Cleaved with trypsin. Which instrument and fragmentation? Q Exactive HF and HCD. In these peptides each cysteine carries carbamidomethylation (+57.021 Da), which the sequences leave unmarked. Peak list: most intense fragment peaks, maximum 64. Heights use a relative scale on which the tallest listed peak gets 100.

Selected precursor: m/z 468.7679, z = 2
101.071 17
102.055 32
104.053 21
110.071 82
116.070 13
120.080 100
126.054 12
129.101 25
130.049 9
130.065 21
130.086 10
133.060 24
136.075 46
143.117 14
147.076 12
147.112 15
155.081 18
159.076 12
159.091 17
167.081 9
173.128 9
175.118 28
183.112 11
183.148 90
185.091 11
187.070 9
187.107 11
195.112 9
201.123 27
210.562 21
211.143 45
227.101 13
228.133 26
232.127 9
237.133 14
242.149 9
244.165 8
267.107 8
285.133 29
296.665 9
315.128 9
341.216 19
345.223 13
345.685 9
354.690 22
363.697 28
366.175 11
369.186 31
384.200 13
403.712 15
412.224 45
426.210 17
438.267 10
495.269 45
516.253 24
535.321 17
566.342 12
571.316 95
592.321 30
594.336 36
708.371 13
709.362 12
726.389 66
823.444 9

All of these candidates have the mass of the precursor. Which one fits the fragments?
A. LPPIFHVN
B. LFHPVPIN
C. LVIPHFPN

A

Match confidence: 99%
Ions assigned: imm H 110.071, imm F 120.080, y1 133.060, a2 183.148, b2 211.143, y2 232.127, y6++ 363.697, y3 369.186, internal FHV 384.200, y7-NH3++ 403.712, y7++ 412.224, internal PIFH 495.269, y4 516.253, internal PPIFH 592.321, internal PIFHV 594.336, y6-NH3 709.362, y6 726.389, y7 823.444